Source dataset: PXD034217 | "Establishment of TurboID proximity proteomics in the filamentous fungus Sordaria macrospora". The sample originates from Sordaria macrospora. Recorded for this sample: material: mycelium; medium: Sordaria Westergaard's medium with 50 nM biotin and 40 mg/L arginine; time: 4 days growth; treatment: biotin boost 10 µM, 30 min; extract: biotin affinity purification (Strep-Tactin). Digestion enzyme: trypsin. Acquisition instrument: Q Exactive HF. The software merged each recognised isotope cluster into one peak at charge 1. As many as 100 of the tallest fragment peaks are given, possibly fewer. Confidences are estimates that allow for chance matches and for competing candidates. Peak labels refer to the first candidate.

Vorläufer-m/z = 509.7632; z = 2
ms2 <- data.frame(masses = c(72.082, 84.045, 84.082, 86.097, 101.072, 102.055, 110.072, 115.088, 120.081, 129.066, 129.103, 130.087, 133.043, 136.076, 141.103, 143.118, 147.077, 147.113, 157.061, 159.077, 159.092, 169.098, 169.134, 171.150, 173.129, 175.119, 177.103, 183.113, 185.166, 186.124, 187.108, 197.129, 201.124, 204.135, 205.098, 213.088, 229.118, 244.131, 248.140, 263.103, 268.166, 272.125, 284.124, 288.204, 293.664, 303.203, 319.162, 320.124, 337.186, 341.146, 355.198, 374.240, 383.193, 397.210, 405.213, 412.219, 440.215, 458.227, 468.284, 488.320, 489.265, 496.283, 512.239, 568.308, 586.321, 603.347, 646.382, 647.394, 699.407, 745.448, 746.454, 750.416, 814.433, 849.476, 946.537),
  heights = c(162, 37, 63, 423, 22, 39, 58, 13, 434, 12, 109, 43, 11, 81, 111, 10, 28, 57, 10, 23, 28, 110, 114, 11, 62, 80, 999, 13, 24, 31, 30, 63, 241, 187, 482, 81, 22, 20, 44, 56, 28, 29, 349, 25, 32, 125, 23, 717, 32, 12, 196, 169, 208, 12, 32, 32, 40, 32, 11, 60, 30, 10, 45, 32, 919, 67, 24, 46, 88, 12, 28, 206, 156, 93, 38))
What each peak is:
imm(V)	72.082
imm(K-NH3)	84.082
imm(L/I)	86.097
imm(F)	120.081
y1-H2O	129.103
y1-NH3	130.087
y1	147.113
a2	177.103
y2-H2O	186.124
y2-NH3	187.108
int(DI-CO)	201.124
y2	204.135
b2	205.098
int(PD)	213.088
int(DI)	229.118
int(FD)	263.103
int(PDA)	284.124
y6^2	293.664
y3	303.203
b3	320.124
y4	374.240
int(PDAV)	383.193
int(IPDA)	397.210
int(PDAVG)	440.215
y5	489.265
y6-H2O	568.308
y6	586.321
y7	699.407
y8	814.433
Putative IDs:
#1 GFDIPDAVGK - 99%
Molecular formula: C46H71N11O15
Mass error: -1.2 ppm
Cleavages seen: 8 of 9
Measured neutral mass: 1017.512 Da
Order taken from the database: G1-F2